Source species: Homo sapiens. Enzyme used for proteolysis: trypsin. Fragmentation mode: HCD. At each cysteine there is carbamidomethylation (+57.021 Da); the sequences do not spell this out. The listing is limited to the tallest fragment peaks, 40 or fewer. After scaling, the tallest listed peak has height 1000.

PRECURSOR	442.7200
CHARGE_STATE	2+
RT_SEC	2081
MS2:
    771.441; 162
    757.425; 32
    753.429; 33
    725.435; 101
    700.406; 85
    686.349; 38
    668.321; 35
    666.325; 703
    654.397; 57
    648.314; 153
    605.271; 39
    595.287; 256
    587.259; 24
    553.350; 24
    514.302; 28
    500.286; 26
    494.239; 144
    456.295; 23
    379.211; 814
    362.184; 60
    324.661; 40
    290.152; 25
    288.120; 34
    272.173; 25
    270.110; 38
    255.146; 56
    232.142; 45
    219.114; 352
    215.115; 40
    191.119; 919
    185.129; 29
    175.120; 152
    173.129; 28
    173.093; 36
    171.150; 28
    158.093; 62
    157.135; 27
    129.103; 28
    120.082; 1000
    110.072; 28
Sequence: FAATN[Deamidated]FGR
ID confidence: near certain
Chemical formula: C40H57N11O12
Calculated mass: 883.4188 Da
Error: +7.5 ppm
Backbone bonds with an ion: 6 of 7
Species: Homo sapiens
Precursor neutral mass: 883.425 Da
Ions assigned: 175.120 is y1, 232.142 is y2, 379.211 is y3, 494.239 is y4, 595.287 is y5, 666.325 is y6, 219.114 is b2, 290.152 is b3, 158.093 is y1-NH3, 215.115 is y2-NH3, 362.184 is y3-NH3, 648.314 is y6-H2O, 324.661 is y6-H2O^2, 191.119 is a2, 173.093 is int AT, 270.110 is int ATN[Deamidated]-H2O, 288.120 is int ATN[Deamidated], 120.082 is immonium F